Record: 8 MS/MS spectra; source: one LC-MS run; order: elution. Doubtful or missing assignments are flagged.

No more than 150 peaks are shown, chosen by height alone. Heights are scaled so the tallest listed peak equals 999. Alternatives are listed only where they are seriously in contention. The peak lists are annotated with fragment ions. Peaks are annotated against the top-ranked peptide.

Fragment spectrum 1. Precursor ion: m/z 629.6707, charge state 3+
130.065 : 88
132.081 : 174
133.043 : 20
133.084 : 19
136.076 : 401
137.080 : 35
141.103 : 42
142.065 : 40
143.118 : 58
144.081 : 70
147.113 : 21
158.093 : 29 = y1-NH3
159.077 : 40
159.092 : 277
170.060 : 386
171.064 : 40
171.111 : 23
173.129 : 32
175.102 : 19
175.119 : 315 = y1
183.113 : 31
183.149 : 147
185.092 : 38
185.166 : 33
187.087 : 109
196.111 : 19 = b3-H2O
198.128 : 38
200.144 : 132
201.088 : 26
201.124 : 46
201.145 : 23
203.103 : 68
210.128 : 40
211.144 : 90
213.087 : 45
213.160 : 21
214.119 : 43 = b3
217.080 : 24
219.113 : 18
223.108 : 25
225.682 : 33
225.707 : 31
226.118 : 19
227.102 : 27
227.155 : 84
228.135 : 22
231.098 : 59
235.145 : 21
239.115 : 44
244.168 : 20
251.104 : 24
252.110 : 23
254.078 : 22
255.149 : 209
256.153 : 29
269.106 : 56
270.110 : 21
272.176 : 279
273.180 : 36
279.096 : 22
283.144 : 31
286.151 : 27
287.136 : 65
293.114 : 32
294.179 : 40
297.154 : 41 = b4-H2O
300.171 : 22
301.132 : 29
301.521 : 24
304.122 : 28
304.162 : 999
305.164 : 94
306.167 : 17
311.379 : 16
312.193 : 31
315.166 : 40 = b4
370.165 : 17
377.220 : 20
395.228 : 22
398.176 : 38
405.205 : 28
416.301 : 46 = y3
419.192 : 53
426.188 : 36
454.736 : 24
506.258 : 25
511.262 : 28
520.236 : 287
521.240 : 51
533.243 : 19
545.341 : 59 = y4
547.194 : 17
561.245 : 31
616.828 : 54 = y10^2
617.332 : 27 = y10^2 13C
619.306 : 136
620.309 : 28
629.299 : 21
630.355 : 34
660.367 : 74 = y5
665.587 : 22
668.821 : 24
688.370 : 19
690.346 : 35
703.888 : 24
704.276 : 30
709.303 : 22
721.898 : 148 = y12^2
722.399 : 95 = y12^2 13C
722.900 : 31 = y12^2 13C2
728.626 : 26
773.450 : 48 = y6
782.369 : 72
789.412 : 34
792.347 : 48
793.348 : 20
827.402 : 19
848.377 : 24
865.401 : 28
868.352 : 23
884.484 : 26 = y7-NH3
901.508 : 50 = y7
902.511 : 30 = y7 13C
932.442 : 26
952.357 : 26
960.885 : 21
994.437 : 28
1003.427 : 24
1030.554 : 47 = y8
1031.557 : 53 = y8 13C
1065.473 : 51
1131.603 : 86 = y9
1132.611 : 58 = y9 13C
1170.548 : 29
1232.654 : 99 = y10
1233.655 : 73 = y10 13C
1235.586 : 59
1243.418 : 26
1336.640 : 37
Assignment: GGVTEPLTTEQIDELKR with an M+1 precursor
ID confidence: 99%
Also possible: none in contention

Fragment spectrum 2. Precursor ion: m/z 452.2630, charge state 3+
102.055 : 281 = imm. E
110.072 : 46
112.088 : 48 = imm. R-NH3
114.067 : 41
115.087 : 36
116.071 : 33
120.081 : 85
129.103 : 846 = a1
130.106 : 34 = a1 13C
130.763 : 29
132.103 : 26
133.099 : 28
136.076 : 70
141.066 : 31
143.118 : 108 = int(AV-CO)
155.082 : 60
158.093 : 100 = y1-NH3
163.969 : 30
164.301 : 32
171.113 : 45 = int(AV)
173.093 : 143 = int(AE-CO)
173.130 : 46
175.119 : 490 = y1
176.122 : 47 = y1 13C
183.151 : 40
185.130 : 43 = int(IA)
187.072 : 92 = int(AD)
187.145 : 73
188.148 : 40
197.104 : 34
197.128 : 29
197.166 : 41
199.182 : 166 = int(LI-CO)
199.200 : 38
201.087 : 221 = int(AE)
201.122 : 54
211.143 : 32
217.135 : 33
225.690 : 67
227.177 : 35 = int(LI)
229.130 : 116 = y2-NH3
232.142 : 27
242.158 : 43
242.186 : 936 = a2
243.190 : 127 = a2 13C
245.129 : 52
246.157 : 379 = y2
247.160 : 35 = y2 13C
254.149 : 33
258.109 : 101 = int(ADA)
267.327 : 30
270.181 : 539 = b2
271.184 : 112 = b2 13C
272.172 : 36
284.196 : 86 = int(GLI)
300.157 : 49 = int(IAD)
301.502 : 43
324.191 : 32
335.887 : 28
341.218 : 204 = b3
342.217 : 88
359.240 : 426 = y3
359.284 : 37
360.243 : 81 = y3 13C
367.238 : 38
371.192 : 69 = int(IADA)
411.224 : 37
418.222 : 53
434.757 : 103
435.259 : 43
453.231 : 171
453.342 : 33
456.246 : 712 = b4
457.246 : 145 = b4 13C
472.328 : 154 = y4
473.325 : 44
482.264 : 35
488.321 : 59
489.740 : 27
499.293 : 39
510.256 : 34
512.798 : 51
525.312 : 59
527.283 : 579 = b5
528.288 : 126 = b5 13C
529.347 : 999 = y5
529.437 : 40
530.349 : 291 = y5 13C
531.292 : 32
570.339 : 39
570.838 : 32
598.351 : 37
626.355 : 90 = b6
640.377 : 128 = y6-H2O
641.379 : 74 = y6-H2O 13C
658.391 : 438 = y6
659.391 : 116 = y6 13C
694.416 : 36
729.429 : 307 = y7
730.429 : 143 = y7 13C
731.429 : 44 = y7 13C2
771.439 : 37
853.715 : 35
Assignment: [Carbamidomethyl]-VIADAVAEGLIAR
ID confidence: 75%
Also possible: none in contention

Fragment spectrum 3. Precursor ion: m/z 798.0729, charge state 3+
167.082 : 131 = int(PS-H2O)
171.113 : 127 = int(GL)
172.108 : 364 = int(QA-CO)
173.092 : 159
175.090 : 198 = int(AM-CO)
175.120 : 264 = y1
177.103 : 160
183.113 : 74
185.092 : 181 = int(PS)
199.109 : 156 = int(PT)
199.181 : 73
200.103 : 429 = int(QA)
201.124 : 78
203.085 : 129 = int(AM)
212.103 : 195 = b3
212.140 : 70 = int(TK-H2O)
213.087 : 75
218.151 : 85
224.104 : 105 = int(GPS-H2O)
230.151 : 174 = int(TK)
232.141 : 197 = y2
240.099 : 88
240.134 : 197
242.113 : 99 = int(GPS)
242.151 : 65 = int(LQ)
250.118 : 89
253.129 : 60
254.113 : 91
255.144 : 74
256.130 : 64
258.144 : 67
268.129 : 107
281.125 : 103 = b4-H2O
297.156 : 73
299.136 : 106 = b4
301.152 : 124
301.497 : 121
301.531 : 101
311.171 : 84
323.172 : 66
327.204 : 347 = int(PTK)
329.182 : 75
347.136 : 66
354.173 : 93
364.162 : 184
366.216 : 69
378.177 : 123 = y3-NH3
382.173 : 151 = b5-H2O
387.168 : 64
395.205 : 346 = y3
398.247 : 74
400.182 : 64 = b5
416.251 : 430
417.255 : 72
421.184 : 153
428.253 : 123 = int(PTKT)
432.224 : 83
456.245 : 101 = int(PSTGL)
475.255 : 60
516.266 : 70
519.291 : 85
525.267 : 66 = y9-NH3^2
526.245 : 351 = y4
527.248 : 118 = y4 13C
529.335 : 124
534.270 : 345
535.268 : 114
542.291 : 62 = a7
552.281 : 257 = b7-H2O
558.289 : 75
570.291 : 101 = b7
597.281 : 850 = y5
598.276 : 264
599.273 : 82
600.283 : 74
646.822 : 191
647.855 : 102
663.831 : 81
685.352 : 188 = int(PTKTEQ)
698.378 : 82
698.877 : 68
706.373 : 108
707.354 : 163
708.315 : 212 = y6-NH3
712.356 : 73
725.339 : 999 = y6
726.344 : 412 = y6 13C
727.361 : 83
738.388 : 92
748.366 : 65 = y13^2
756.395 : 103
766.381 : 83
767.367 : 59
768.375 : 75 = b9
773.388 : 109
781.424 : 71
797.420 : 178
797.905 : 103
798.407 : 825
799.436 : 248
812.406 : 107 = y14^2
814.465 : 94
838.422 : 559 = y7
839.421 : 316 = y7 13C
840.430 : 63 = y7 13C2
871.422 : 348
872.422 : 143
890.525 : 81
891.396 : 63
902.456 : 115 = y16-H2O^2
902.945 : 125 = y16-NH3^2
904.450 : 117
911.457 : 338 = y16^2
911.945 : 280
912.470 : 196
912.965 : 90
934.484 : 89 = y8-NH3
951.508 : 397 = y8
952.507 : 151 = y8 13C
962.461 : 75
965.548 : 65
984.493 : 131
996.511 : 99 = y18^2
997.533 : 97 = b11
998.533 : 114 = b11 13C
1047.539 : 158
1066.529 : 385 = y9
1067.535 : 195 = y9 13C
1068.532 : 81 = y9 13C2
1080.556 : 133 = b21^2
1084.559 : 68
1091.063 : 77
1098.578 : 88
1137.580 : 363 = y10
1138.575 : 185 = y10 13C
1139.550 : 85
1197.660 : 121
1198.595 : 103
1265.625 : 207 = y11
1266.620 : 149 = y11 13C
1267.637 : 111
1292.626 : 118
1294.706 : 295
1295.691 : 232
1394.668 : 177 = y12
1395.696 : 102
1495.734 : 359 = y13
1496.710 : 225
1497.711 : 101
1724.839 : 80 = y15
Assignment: GGPSTGLPTKTEQADLLQAMYGR with an M+1 precursor
ID confidence: 99%
Also possible: none in contention
Source protein: 2-oxoacid:acceptor oxidoreductase subunit alpha (OGH68_21405, A0ABY6I9T6)

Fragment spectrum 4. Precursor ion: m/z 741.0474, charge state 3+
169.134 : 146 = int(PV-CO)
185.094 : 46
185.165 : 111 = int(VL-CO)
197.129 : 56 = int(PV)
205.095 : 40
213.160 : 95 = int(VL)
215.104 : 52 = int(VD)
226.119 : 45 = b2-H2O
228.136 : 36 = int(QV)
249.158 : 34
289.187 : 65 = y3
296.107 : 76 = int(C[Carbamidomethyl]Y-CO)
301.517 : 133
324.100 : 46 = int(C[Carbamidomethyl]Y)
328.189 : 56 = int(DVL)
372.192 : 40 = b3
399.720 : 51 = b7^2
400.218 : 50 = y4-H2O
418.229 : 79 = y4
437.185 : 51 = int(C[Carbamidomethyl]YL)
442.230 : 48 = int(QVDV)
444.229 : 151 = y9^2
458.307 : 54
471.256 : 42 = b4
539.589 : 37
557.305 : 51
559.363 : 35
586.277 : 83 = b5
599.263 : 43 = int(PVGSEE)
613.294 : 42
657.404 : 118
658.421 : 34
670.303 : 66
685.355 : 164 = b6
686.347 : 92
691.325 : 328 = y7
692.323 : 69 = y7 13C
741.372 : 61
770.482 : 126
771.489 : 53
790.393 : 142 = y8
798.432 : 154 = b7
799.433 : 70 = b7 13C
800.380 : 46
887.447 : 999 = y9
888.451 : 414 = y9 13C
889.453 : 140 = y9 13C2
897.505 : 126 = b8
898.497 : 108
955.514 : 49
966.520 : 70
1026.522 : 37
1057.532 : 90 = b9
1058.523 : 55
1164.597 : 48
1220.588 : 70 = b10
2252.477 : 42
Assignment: DKQVDVLVC[Carbamidomethyl]YLPVGSEEAAK with an M+1 precursor
ID confidence: 99%
Also possible: none in contention

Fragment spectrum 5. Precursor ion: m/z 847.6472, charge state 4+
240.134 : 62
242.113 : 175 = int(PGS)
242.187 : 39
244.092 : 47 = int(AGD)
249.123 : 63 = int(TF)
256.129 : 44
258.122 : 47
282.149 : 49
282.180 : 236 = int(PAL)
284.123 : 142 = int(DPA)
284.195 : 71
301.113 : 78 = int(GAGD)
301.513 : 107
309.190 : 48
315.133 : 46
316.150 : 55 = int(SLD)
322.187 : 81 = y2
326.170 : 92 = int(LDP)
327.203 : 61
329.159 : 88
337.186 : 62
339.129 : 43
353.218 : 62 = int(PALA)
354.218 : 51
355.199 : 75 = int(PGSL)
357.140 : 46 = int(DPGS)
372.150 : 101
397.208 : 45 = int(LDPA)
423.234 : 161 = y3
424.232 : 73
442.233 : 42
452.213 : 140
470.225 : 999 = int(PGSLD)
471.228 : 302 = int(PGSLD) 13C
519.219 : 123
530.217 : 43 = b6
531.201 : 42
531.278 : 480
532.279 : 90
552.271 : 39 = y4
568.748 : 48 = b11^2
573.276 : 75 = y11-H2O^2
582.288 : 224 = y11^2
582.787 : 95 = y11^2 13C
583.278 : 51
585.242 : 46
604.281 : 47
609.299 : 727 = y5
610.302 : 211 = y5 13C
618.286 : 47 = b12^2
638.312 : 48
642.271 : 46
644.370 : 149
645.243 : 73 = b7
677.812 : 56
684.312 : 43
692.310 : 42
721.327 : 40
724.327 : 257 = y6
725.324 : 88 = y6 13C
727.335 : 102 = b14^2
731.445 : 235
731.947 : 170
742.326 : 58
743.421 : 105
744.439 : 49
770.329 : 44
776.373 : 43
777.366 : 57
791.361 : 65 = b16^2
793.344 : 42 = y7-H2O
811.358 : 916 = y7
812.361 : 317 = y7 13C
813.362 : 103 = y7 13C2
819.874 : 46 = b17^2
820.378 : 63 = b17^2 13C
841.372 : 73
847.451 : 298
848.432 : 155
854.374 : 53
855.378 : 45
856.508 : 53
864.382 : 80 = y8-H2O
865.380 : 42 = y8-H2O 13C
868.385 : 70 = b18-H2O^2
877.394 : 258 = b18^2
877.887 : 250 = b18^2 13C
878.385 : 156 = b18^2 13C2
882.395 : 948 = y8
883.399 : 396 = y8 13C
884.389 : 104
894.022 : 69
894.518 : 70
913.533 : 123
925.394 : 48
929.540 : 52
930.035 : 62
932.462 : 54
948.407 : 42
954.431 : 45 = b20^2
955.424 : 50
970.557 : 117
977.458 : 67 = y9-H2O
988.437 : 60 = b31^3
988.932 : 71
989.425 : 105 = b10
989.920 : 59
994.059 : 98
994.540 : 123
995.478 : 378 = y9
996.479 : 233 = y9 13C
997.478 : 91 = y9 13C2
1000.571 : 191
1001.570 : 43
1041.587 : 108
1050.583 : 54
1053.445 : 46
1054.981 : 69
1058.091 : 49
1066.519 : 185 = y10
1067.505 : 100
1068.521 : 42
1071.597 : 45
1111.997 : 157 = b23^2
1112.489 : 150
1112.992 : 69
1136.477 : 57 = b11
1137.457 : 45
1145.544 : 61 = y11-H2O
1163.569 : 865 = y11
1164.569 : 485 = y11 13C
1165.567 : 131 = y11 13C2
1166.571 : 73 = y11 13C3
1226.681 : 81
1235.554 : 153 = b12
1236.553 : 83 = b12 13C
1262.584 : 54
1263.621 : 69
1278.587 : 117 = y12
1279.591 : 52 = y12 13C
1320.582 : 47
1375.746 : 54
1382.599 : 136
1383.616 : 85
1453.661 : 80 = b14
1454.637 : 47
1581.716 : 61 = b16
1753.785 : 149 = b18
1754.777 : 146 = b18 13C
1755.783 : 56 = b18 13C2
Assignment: DGDKGGDKDTFVFAGAGDPGSLDPALASDGETFR with an M+2 precursor
ID confidence: 99%
Also possible: none in contention

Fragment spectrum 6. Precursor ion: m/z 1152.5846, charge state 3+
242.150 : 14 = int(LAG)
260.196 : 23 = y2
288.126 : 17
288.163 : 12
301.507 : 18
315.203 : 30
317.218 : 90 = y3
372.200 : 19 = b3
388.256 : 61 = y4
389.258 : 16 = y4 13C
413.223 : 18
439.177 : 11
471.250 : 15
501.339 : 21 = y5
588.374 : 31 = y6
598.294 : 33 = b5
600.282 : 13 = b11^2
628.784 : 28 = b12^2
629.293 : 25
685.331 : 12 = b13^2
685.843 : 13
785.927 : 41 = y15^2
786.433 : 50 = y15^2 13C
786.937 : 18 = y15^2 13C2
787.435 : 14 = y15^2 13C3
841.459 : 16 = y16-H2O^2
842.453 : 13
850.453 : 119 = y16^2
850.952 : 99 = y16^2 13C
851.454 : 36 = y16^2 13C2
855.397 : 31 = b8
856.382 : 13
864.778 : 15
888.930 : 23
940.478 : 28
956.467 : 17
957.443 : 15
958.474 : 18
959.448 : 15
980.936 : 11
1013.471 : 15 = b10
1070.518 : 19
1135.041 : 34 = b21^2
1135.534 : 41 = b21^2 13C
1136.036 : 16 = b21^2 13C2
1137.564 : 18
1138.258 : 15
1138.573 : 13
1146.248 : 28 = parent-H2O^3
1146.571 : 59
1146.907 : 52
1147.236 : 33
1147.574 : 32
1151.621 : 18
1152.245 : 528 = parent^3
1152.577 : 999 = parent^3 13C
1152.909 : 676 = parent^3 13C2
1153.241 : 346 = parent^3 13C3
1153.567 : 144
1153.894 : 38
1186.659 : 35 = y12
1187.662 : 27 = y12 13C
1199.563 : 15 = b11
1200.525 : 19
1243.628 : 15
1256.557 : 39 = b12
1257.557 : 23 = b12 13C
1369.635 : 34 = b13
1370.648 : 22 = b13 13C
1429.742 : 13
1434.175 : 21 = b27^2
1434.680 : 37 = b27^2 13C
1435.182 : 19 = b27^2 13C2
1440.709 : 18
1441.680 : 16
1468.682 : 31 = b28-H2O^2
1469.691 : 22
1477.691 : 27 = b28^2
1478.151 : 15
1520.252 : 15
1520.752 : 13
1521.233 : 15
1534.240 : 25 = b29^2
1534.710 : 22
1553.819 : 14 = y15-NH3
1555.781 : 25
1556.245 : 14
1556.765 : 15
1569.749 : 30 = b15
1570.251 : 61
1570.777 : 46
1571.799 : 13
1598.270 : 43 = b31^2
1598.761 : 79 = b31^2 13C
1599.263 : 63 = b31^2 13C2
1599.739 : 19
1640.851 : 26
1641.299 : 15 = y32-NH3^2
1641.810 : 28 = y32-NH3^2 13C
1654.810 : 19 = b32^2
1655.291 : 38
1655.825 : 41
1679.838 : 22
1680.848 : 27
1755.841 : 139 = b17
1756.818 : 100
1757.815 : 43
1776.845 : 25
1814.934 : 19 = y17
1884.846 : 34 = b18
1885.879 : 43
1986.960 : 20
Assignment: RTNPEAGETGWGLVTADEPMRPGTTLESLAGLK with an M+1 precursor
ID confidence: 99%
Also possible: none in contention

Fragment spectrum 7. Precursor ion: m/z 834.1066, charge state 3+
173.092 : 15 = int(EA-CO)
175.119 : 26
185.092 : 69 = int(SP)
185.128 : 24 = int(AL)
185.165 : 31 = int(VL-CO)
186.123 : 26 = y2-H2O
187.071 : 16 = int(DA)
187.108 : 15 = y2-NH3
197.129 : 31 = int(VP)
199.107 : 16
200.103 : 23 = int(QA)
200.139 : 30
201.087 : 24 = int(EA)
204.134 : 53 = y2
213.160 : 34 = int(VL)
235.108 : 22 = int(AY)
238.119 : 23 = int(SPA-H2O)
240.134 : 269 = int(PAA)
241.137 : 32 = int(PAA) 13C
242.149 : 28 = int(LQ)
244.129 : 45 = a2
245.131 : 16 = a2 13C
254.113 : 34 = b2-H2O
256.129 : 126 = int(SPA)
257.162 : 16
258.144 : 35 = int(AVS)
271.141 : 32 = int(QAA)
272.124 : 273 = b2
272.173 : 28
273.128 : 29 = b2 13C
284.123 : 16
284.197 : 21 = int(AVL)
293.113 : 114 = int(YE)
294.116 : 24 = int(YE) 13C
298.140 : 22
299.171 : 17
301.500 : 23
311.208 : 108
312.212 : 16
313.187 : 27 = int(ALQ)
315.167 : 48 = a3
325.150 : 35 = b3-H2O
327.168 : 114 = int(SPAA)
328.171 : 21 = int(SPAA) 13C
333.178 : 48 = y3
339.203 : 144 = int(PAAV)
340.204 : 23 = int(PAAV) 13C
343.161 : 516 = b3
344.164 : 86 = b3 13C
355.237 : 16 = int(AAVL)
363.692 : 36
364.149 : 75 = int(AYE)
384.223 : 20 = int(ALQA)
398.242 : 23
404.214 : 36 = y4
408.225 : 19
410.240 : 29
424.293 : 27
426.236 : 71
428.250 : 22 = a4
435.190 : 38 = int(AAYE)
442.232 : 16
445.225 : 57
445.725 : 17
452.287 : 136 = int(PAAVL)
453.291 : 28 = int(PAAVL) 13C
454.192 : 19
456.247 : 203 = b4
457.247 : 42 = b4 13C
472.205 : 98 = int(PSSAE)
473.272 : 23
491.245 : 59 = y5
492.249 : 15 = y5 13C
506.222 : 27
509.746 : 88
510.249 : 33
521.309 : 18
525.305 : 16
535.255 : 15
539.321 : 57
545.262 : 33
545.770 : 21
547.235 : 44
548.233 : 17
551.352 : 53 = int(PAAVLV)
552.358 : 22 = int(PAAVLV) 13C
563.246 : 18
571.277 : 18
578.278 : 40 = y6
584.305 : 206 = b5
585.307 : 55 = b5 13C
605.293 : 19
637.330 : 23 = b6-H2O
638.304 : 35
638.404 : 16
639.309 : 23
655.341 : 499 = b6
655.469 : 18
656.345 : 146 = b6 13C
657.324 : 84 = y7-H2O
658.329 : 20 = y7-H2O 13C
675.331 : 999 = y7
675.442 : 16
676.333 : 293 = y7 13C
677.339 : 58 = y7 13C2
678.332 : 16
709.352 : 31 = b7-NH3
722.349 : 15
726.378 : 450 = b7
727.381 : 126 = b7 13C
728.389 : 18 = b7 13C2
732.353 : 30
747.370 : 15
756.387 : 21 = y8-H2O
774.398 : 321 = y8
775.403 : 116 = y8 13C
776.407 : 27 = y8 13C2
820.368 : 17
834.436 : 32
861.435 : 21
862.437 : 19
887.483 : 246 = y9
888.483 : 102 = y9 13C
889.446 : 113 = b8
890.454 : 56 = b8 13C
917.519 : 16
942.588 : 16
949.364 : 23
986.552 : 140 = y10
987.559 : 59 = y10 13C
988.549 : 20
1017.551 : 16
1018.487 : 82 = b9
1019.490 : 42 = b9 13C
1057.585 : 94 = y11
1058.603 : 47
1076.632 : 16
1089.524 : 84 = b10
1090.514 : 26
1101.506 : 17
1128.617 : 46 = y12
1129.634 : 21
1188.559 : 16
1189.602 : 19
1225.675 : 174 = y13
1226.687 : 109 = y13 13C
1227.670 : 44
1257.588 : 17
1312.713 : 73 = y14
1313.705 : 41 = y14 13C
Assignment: [Carbamidomethyl]-VDALQAAYEAVSPAAVLVPSSAEGK
ID confidence: 75%
Also possible: none in contention

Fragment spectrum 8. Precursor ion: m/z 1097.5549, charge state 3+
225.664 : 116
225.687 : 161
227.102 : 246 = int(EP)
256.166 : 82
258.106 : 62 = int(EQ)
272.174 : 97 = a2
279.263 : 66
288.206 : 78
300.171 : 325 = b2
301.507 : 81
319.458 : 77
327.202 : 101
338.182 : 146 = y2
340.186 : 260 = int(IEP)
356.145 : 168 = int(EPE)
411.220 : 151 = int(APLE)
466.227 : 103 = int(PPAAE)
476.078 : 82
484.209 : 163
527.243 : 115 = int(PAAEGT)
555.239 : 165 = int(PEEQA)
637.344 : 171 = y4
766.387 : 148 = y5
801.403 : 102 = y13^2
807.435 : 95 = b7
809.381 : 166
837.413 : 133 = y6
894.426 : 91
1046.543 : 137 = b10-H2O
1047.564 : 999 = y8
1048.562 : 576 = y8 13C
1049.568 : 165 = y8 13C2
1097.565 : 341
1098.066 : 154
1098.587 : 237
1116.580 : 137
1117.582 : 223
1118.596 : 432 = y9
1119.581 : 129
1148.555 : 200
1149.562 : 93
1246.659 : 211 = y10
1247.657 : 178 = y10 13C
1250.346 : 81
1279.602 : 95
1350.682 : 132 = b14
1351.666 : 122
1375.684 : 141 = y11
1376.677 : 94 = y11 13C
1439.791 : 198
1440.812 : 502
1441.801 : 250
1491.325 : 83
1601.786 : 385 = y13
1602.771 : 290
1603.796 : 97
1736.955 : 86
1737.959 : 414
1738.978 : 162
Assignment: LWIEPPAAEGTGGAPLEPEEQAPLAEWLYR
ID confidence: 90%
Also possible: none in contention
Precursor error: +4.0 ppm

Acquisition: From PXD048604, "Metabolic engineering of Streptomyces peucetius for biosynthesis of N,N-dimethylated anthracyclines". Sample species: Streptomyces peucetius subsp. caesius. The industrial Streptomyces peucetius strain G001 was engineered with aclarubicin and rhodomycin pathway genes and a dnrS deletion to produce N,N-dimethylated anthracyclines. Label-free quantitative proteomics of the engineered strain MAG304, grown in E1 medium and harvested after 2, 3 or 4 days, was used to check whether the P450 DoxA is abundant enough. The sample was digested using trypsin. Instrument: Q Exactive HF, HCD.